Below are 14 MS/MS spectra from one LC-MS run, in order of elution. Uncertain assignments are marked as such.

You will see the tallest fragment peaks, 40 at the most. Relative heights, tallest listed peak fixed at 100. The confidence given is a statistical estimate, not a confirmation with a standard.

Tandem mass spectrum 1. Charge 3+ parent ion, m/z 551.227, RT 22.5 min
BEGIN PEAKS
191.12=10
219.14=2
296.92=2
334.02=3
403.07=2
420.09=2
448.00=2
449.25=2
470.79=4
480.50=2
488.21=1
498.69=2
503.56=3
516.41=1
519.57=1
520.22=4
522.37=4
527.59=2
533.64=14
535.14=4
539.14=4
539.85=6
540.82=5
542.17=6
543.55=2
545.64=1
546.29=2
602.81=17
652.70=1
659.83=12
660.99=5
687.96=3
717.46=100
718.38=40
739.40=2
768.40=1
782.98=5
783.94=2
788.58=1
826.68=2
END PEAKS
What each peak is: 602.81 -> y9++, 659.83 -> y10++ +N, 717.46 -> y11++ +D, 782.98 -> y12++ +M, 219.14 -> b2 +SM, 334.02 -> b3 +D, 448.00 -> b4 +N, 739.40 -> b12++, 191.12 -> a2
First choice: SMDNPEEMEEERR
Certainty: confident

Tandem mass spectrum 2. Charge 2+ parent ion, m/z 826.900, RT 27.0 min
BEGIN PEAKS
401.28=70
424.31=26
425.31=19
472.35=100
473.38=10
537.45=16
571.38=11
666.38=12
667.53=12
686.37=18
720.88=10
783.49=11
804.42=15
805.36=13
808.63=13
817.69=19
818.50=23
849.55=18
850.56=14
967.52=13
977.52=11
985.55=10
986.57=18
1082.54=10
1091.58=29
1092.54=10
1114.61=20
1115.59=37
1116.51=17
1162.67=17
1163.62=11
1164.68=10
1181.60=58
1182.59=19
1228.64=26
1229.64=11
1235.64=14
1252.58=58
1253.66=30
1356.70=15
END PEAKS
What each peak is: 401.28 -> y3 +PER, 472.35 -> y4 +A, 571.38 -> y5 +V, 686.37 -> y6 +D, 849.55 -> y7 +Y, 977.52 -> y8 +Q, 1091.58 -> y9 +N, 1162.67 -> y10 +A, 720.88 -> y12++ +DY, 804.42 -> b7, 967.52 -> b8 +Y, 1082.54 -> b9 +D, 1181.60 -> b10 +V, 1252.58 -> b11 +A, 537.45 -> y9-H2O++, 1235.64 -> b11-NH3, 1092.54 -> y9 13C, 1182.59 -> b10 13C, 1253.66 -> b11 13C
First choice: LVDYANQYDVAPER
Certainty: confident

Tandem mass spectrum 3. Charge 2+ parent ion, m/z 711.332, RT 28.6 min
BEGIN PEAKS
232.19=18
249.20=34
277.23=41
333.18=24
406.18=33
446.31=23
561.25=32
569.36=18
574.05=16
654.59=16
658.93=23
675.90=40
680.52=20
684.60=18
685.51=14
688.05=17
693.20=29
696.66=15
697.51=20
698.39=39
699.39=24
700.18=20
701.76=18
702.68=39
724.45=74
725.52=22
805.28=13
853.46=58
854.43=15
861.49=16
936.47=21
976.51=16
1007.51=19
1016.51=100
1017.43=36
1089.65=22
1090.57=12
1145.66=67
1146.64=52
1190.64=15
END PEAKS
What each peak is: 232.19 -> y2 +GR, 333.18 -> y3 +T, 446.31 -> y4 +I, 561.25 -> y5 +D, 724.45 -> y6 +Y, 853.46 -> y7 +E, 1016.51 -> y8 +Y, 1145.66 -> y9 +E, 277.23 -> b2 +LY, 406.18 -> b3 +E, 569.36 -> b4 +Y, 698.39 -> b5 +E, 861.49 -> b6 +Y, 976.51 -> b7 +D, 1089.65 -> b8 +I, 1190.64 -> b9 +T, 249.20 -> a2, 702.68 -> p-H2O++, 725.52 -> y6 13C, 854.43 -> y7 13C, 1017.43 -> y8 13C, 1090.57 -> b8 13C, 1146.64 -> y9 13C
First choice: LYEYEYDITGR
Certainty: confident

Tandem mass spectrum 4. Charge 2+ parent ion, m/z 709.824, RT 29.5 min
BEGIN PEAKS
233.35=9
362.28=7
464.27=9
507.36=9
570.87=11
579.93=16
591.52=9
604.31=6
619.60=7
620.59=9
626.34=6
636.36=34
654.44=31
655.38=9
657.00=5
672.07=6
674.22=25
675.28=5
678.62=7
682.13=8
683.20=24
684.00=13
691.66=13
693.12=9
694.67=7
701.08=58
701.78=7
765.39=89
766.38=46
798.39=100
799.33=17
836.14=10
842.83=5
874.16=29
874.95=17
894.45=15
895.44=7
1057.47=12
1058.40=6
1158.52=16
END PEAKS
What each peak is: 464.27 -> y3 +C(cam)ER, 765.39 -> y6 +PGF, 894.45 -> y7 +E, 1057.47 -> y8 +Y, 1158.52 -> y9 +T, 579.93 -> y9++, 362.28 -> b3 +FLT, 654.44 -> b5 +YE, 570.87 -> y9-H2O++, 507.36 -> b4-H2O, 233.35 -> a2, 626.34 -> a5, 636.36 -> y10++ or b5-H2O, 701.08 -> p-H2O++, 655.38 -> b5 13C, 766.38 -> y6 13C, 895.44 -> y7 13C, 1058.40 -> y8 13C
First choice: FLTYEPGFC(cam)ER
Certainty: confident

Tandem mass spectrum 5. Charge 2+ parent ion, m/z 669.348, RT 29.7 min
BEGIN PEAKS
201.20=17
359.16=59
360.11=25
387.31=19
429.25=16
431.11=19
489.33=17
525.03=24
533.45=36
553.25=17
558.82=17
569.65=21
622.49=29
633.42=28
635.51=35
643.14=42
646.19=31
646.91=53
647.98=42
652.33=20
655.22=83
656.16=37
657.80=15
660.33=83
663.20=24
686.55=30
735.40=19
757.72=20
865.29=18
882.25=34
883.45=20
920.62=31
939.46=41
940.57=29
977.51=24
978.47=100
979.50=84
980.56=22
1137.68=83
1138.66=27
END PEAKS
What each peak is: 387.31 -> y3 +VIR, 686.55 -> y6 +DIA, 757.72 -> y7 +A, 920.62 -> y8 +Y, 1137.68 -> y10 +GC(cam), 569.65 -> y10++, 201.20 -> b2 +TV, 652.33 -> b6, 553.25 -> a5, 660.33 -> p-H2O++, 1138.66 -> y10 13C
First choice: TVGC(cam)YADIAVIR
Certainty: probable

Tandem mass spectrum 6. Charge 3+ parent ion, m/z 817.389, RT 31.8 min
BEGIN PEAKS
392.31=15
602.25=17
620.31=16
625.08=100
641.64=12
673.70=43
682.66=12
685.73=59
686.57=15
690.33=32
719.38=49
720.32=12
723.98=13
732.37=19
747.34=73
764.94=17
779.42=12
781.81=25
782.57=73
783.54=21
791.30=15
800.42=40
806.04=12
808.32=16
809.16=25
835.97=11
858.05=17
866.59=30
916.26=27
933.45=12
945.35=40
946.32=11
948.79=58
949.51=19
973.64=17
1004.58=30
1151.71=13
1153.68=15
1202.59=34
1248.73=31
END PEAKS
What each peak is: 392.31 -> y4, 620.31 -> y6 +DI, 719.38 -> y7 +V, 1004.58 -> y10 +GEV, 1151.71 -> y11 +F, 1248.73 -> y12 +P, 625.08 -> y12++, 682.66 -> y13++ +D, 1202.59 -> b10, 723.98 -> b12++ +PF, 866.59 -> b15++ +GEV, 916.26 -> b16++ +V, 973.64 -> b17++ or b8, 720.32 -> y7 13C
First choice: EQHSTINYNDPFGEVVDISASK
Certainty: probable

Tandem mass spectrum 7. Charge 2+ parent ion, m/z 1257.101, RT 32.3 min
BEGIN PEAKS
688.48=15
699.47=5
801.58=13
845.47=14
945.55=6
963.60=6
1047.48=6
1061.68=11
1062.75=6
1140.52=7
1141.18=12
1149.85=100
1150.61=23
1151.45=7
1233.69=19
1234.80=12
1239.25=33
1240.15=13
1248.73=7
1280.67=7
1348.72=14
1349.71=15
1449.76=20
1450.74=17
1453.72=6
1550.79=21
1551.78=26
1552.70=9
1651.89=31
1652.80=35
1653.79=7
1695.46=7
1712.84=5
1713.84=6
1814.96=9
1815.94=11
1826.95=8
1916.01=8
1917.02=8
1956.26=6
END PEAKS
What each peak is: 688.48 -> y6, 801.58 -> y7 +I, 1061.68 -> y9 +FI, 1233.69 -> y11 +GD, 1348.72 -> y12 +D, 1449.76 -> y13 +T, 1550.79 -> y14 +T, 1651.89 -> y15 +T, 1814.96 -> y16 +Y, 1916.01 -> y17 +T, 1149.85 -> y21++, 699.47 -> b7, 963.60 -> b9 +YT, 1280.67 -> b12 +TTD, 1712.84 -> b16, 845.47 -> b8-NH3, 945.55 -> b9-H2O, 1047.48 -> b10-NH3, 1062.75 -> y9 13C, 1234.80 -> y11 13C, 1349.71 -> y12 13C, 1450.74 -> y13 13C, 1652.80 -> y15 13C, 1713.84 -> b16 13C, 1815.94 -> y16 13C, 1917.02 -> y17 13C
First choice: NTPVADTYTTTDGDFIIEESPVK
Certainty: confident

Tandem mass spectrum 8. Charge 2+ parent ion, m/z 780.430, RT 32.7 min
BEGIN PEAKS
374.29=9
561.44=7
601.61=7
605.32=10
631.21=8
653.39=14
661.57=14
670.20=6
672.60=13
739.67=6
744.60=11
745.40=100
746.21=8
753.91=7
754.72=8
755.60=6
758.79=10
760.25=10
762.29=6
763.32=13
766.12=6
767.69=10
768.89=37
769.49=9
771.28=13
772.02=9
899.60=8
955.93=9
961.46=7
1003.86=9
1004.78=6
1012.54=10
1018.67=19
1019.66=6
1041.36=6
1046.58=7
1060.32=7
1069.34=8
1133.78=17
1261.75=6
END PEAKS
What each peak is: 374.29 -> y3 +NIK, 672.60 -> y6 +NAL, 899.60 -> y8 +NL, 1046.58 -> y9 +F, 1133.78 -> y10 +S, 1261.75 -> y11 +Q, 661.57 -> b7
First choice: GAAVQSFNLNALNIK
Certainty: probable

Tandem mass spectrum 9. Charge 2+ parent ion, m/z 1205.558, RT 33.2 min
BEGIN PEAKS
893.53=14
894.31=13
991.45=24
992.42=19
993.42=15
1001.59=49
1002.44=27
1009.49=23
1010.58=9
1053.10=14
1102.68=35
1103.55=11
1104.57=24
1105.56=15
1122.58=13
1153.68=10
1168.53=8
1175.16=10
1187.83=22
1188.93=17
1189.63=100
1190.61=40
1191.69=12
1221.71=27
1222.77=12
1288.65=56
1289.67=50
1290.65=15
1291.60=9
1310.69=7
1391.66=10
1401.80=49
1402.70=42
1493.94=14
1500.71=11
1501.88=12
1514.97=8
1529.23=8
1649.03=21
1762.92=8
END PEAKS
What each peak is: 1001.59 -> y8, 1102.68 -> y9 +T, 1189.63 -> y10 +S, 1288.65 -> y11 +V, 1401.80 -> y12 +I, 1500.71 -> y13 +V, 1762.92 -> y15 +DF, 1009.49 -> b9, 1122.58 -> b10 +I, 1221.71 -> b11 +V, 893.53 -> b8-NH3, 991.45 -> b9-H2O, 1104.57 -> b10-H2O, 1391.66 -> b13-H2O, 1002.44 -> y8 13C, 1010.58 -> b9 13C, 1103.55 -> y9 13C, 1190.61 -> y10 13C, 1222.77 -> b11 13C, 1289.67 -> y11 13C, 1402.70 -> y12 13C, 1501.88 -> y13 13C
First choice: EAFDNADFVIVSTPTNYSYEK
Certainty: probable

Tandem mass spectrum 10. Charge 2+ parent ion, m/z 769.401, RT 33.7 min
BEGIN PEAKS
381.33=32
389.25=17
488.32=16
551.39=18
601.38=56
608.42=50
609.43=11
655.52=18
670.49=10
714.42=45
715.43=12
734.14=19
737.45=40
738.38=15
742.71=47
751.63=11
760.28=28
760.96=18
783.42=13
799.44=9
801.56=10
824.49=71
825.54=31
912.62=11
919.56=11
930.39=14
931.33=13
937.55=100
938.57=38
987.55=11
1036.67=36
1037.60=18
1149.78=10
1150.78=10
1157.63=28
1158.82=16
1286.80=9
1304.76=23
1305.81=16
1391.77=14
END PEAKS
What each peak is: 381.33 -> y3 +FSK, 551.39 -> y5 +GL, 608.42 -> y6 +G, 737.45 -> y7 +E, 824.49 -> y8 +S, 937.55 -> y9 +L, 1036.67 -> y10 +V, 1149.78 -> y11 +L, 655.52 -> y12++ +C(cam), 389.25 -> b3 +IDC(cam), 601.38 -> b5 +LV, 714.42 -> b6 +L, 801.56 -> b7 +S, 930.39 -> b8 +E, 987.55 -> b9 +G, 1157.63 -> b11 +GL, 1304.76 -> b12 +F, 1391.77 -> b13 +S, 919.56 -> y9-H2O, 783.42 -> b7-H2O, 912.62 -> b8-H2O, 1286.80 -> b12-H2O, 760.28 -> p-H2O++, 609.43 -> y6 13C, 715.43 -> b6 13C, 738.38 -> y7 13C, 825.54 -> y8 13C, 938.57 -> y9 13C, 1037.60 -> y10 13C, 1158.82 -> b11 13C, 1305.81 -> b12 13C
First choice: IDC(cam)LVLSEGGLFSK
Certainty: confident

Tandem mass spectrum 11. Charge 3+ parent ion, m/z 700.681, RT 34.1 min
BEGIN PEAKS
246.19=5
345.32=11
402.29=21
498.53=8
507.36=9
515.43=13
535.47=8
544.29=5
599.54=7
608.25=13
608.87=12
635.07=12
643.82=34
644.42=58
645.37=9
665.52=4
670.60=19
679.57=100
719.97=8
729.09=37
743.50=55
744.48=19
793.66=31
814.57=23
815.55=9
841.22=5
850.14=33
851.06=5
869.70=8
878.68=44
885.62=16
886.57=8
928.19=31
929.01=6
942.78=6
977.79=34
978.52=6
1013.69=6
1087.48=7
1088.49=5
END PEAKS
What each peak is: 246.19 -> y2 +VK, 345.32 -> y3 +V, 402.29 -> y4 +G, 515.43 -> y5 +L, 644.42 -> y6 +E, 743.50 -> y7 +V, 814.57 -> y8 +A, 885.62 -> y9 +A, 1013.69 -> y10 +Q, 507.36 -> y10++, 942.78 -> y18++, 1087.48 -> b10, 544.29 -> b10++, 608.25 -> b11++ +Q, 643.82 -> b12++ +A, 679.57 -> b13++ +A, 729.09 -> b14++ +V, 793.66 -> b15++ +E, 850.14 -> b16++ +L, 878.68 -> b17++ +G, 928.19 -> b18++ +V, 977.79 -> b19++ +V, 535.47 -> b10-H2O++, 599.54 -> b11-H2O++, 635.07 -> b12-H2O++, 670.60 -> b13-H2O++, 719.97 -> b14-H2O++, 645.37 -> y6 13C, 744.48 -> y7 13C, 815.55 -> y8 13C, 886.57 -> y9 13C, 1088.49 -> b10 13C
First choice: DTDSMVHDSVQAAVELGVVK
Certainty: confident

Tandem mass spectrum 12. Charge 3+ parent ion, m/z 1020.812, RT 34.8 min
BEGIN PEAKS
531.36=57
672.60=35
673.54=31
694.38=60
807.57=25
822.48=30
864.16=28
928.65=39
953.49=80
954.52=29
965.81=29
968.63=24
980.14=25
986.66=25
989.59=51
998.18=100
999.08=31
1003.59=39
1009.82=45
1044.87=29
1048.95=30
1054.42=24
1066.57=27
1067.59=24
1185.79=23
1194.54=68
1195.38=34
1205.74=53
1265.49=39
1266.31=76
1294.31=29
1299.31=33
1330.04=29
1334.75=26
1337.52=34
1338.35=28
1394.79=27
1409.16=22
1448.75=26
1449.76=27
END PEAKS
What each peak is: 531.36 -> y6, 694.38 -> y7 +Y, 822.48 -> y8 +Q, 953.49 -> y9 +M, 1066.57 -> y10 +I, 807.57 -> y15++, 864.16 -> y16++ +L, 928.65 -> y17++ +E, 1048.95 -> y19++ +QI, 1205.74 -> b10, 1334.75 -> b11 +E, 998.18 -> b17++, 1054.42 -> b18++ +I, 1265.49 -> b21++ +MQY, 1294.31 -> b22++ +G, 1330.04 -> b23++ +A, 1448.75 -> b26-H2O++, 954.52 -> y9 13C
First choice: QMVENFSQQIELTNSNMIMQYGAGAQK
Certainty: probable

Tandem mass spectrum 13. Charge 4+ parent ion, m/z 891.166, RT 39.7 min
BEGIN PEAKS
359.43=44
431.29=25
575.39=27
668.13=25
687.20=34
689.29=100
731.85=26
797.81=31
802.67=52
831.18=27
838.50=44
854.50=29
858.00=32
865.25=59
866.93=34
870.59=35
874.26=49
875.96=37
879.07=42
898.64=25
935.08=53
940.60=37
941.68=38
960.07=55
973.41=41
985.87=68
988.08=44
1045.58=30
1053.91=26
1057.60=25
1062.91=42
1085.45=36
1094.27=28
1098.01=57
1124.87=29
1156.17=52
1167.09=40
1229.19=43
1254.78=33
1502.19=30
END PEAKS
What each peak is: 359.43 -> y3 +AIR, 687.20 -> y7, 802.67 -> y8 +D, 797.81 -> y16++, 875.96 -> y18++ +GV, 940.60 -> y19++ +E, 1053.91 -> y21++ +NL, 935.08 -> b17++, 1502.19 -> b29++, 898.64 -> y9-H2O
First choice: FNTVVADEETFTTNLEGVFAGGDC(cam)ANDGASIAIR
Certainty: possible

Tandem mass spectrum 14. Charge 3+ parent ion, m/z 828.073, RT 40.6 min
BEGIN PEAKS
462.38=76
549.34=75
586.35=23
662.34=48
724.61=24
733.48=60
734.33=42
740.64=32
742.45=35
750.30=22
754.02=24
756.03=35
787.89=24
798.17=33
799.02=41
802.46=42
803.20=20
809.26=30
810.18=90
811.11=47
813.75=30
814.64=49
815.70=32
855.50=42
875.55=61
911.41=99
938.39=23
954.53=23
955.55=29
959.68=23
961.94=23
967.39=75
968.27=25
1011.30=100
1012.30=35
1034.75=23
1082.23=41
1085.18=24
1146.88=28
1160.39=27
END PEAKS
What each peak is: 462.38 -> y4, 549.34 -> y5 +S, 662.34 -> y6 +L, 733.48 -> y7 +A, 1034.75 -> y10 +DDA, 814.64 -> y15++, 742.45 -> b8, 855.50 -> b9 +I, 954.53 -> b10 +V, 875.55 -> b17++, 911.41 -> b18++ +A, 967.39 -> b19++ +L, 1011.30 -> b20++ +S
First choice: TAEGQAALIVSFMEDDAALSDSIK
Certainty: probable

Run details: Organism(s): Eubacterium limosum. Conditions of this sample: strain: ATCC 8486; genome: CP019962.1; material: cells; treatment: gamma-butyrobetaine as growth substrate; dose: 50 mM; medium: defined anaerobic low salt medium. Protein digestion was performed with trypsin. For these measurements the instrument was Orbitrap Fusion. Fragment m/z values are accurate only to about 0.5.